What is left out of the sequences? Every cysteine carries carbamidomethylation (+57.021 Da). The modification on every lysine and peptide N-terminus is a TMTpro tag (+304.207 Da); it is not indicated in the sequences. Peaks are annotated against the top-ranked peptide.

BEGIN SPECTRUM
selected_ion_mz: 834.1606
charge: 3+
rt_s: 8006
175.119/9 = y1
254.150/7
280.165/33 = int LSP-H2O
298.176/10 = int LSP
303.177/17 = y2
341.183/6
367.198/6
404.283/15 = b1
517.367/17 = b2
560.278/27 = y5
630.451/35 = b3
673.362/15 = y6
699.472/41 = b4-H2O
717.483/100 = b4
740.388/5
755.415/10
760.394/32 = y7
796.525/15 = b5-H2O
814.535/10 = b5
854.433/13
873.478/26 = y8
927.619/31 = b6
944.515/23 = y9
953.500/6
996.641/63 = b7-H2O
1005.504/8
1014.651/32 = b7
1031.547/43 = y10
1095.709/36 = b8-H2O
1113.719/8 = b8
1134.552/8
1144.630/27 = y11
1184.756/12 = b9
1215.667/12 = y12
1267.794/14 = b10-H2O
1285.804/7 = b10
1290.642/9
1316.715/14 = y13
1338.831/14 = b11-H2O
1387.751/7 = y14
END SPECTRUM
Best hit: VLLSPLSVATALSALSLGAEQR (confident)
PTMs: only the fixed ones; Chemical formula: C105[13C]7H195N27[15N]2O34; Precursor error: +0.1 ppm; Cleavages seen: 19 of 21; From protein: Pigment epithelium-derived factor (SERPINF1, Q95121); Position in protein: 76-97; Organism: Bos taurus; Neutral mass: 2499.460 Da

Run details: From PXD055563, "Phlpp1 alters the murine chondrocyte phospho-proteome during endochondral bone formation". The sample was prepared from Mus musculus. Sample details: material: chondrocytes; extract: total protein (unenriched); fraction: 01. Protein cleavage by trypsin. Instrument for these spectra: Orbitrap Fusion Lumos.